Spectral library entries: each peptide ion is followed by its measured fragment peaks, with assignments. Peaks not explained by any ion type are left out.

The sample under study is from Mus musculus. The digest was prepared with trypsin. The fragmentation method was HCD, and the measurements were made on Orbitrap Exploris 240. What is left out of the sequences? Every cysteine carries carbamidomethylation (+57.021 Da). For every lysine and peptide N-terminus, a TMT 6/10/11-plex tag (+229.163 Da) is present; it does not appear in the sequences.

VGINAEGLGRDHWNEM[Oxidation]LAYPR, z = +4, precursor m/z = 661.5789
1268.595 = 9% <y10-CH4SO>
1131.542 = 8% <y9-CH4SO>
1009.458 = 7% <y8>
945.462 = 31% <y8-CH4SO>
895.423 = 5% <y7>
874.937 = 8% <b14++>
870.473 = 15% <b7>
831.422 = 26% <y7-CH4SO>
766.378 = 7% <y6>
724.882 = 75% <b12++>
716.371 = 15% <b12-NH3++>
715.877 = 7% <b12-H2O++>
702.380 = 41% <y6-CH4SO>
684.412 = 39% <b5>
656.419 = 11% <a5>
656.354 = 68% <b11++>
647.841 = 7% <b11-NH3++>
626.643 = 9% <b15+++>
619.346 = 48% <y5>
613.378 = 93% <b4>
598.842 = 5% <b10++>
585.383 = 7% <a4>
583.964 = 12% <b14+++ 13C>
583.630 = 9% <b14+++>
506.264 = 56% <y4>
499.336 = 60% <b3>
471.342 = 19% <a3>
435.228 = 24% <y3>
418.202 = 9% <y3-NH3>
386.254 = 61% <b2>
329.233 = 15% <b1>
301.239 = 11% <a1>
272.167 = 26% <y2>
255.141 = 35% <y2-NH3>
230.167 = 25% <cleaved tag>
175.116 = 18% <y1>
159.089 = 100% <W immonium>
158.090 = 10% <y1-NH3>
136.074 = 24% <Y immonium>
112.085 = 6% <R-NH3 immonium>
110.070 = 21% <H immonium>
Est. probability: 99%

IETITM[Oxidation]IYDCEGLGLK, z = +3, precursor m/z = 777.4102
1210.644 = 5% <b8>
1120.572 = 11% <y8>
1047.584 = 19% <b7>
1005.546 = 11% <y7>
983.583 = 11% <b7-CH4SO>
934.496 = 61% <b6>
916.485 = 15% <b6-H2O>
870.503 = 22% <b6-CH4SO>
845.516 = 14% <y6>
787.463 = 41% <b5>
769.452 = 42% <b5-H2O>
716.475 = 48% <y5>
686.417 = 47% <b4>
659.455 = 18% <y4>
658.428 = 5% <a4>
573.336 = 50% <b3>
546.372 = 99% <y3>
545.342 = 6% <a3>
489.353 = 31% <y2>
472.289 = 15% <b2>
376.270 = 94% <y1>
347.097 = 13% <internal CEG>
343.249 = 9% <b1>
315.254 = 9% <a1>
276.060 = 6% <internal DC>
249.086 = 8% <internal TM[Oxidation]>
231.076 = 8% <internal TM[Oxidation]-H2O>
230.167 = 100% <cleaved tag>
215.136 = 6% <internal TI>
197.125 = 6% <internal TI-H2O>
136.074 = 79% <Y immonium>
133.041 = 12% <C(cam) immonium>
Est. probability: 99%

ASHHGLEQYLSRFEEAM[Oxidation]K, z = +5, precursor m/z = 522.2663
662.345 = 17% <b4>
626.806 = 19% <b9++>
545.276 = 48% <b8++>
525.290 = 85% <b3>
497.295 = 17% <a3>
481.249 = 53% <b7++>
459.305 = 34% <y2-CH4SO>
416.730 = 26% <b6++>
388.233 = 23% <b2>
376.270 = 63% <y1>
360.187 = 56% <b5++>
331.676 = 26% <b4++>
263.149 = 13% <b3++>
230.167 = 28% <cleaved tag>
136.074 = 53% <Y immonium>
110.070 = 100% <H immonium>
Est. probability: 99%

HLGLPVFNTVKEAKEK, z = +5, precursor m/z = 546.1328
1062.638 = 5% <y5>
941.058 = 8% <y10++>
933.602 = 5% <y4>
867.526 = 7% <y9++>
710.449 = 11% <y6++>
693.080 = 39% <y12+++>
660.731 = 30% <y11+++>
650.408 = 67% <b4>
627.709 = 99% <y10+++>
622.415 = 28% <a4>
578.687 = 39% <y9+++>
540.673 = 20% <y8+++>
537.326 = 100% <b3>
506.992 = 11% <y7+++>
505.311 = 4% <y2>
480.306 = 16% <b2>
473.969 = 12% <y6+++>
467.303 = 9% <y4++>
376.270 = 8% <y1>
374.234 = 5% <b5++>
367.223 = 45% <b1>
339.229 = 6% <a1>
325.708 = 12% <b4++>
269.167 = 31% <b3++>
262.114 = 6% <internal FN>
240.657 = 4% <b2++>
230.166 = 37% <cleaved tag>
197.125 = 18% <internal PV>
169.131 = 49% <internal PV-CO>
120.079 = 15% <F immonium>
Est. probability: 99%

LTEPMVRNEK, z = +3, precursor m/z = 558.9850
1102.605 = 11% <y7>
1085.579 = 10% <y7-NH3>
1039.567 = 4% <b7-NH3>
988.531 = 5% <y6-NH3>
900.492 = 6% <b6>
857.491 = 12% <y5-NH3>
801.424 = 40% <b5>
773.430 = 13% <a5>
758.423 = 26% <y4-NH3>
670.387 = 10% <b4>
666.850 = 27% <y9++>
650.339 = 6% <b9++>
619.352 = 38% <y3>
616.327 = 7% <y8++>
602.325 = 6% <y3-NH3>
573.336 = 100% <b3>
555.325 = 5% <b3-H2O>
551.807 = 82% <y7++>
545.341 = 17% <a3>
543.295 = 15% <y7-NH3++>
528.799 = 8% <b7++>
505.311 = 15% <y2>
444.295 = 20% <b2>
426.285 = 4% <b2-H2O>
376.270 = 22% <y1>
343.249 = 21% <b1>
315.254 = 13% <a1>
230.167 = 73% <cleaved tag>
229.097 = 7% <internal PM>
201.103 = 6% <internal PM-CO>
112.085 = 5% <R-NH3 immonium>
Est. probability: 99%

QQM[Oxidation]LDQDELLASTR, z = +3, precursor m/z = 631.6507
1233.541 = 9% <b8>
1169.544 = 8% <b8-CH4SO>
1147.542 = 12% <y10>
1104.492 = 7% <b7>
1040.506 = 12% <b7-CH4SO>
1032.513 = 15% <y9>
1015.487 = 15% <y9-NH3>
904.458 = 37% <y8>
861.420 = 39% <b5>
797.423 = 39% <b5-CH4SO>
789.433 = 38% <y7>
771.423 = 17% <y7-H2O>
746.395 = 27% <b4>
718.402 = 11% <a4>
682.397 = 12% <b4-CH4SO>
660.394 = 47% <y6>
633.314 = 82% <b3>
616.285 = 7% <b3-NH3>
569.316 = 28% <b3-CH4SO>
547.311 = 77% <y5>
486.280 = 100% <b2>
458.286 = 8% <a2>
434.229 = 66% <y4>
363.193 = 26% <y3>
359.115 = 7% <internal DQD>
358.223 = 34% <b1>
346.167 = 10% <y3-NH3>
276.163 = 8% <y2>
259.136 = 9% <y2-NH3>
258.152 = 12% <y2-H2O>
245.073 = 14% <internal DE>
244.089 = 17% <internal DQ>
230.167 = 36% <cleaved tag>
227.063 = 8% <internal DE-H2O>
175.116 = 36% <y1>
158.090 = 15% <y1-NH3>
Est. probability: 99%